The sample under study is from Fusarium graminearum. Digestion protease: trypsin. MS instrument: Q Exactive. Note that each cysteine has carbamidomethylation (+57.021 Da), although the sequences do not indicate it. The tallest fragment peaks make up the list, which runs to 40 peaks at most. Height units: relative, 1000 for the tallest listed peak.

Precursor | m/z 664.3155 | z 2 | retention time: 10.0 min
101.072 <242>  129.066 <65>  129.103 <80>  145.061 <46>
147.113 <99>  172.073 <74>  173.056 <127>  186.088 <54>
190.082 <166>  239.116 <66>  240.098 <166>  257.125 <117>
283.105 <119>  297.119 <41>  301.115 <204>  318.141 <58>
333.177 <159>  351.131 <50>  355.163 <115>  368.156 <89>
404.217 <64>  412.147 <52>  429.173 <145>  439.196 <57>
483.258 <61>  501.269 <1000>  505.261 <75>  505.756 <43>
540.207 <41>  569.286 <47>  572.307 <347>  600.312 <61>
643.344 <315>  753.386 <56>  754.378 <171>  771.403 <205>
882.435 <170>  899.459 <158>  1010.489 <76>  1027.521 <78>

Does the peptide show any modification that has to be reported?
Nope.

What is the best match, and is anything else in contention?
- DGQQQQAAPAGEK | 99%

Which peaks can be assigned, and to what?
501.269 [y5+], 572.307 [y6+], 643.344 [y7+], 101.072 [imm. Q], 771.403 [y8+], 301.115 [b3+], 754.378 [y8-NH3+], 882.435 [y9-NH3+], 333.177 [y3+], 899.459 [y9+], 429.173 [b4+], 173.056 [b2+], 283.105 [b3-H2O+], 257.125 [QQ internal], 355.163 [PAGE internal], 147.113 [y1+], 129.103 [y1-H2O+], 1027.521 [y10+], 1010.489 [y10-NH3+], 505.261 [y10-H2O++], 129.066 [AG internal], 404.217 [y4+], 483.258 [y5-H2O+], 753.386 [y8-H2O+], 186.088 [GQ internal], 412.147 [b4-NH3+], 569.286 [y11-H2O++], 145.061 [a2+], 505.756 [y10-NH3++], 540.207 [b5-NH3+]

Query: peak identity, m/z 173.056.
Peak at m/z 173.056, assigned b2+: the first 2 residues (DG), charge 1+.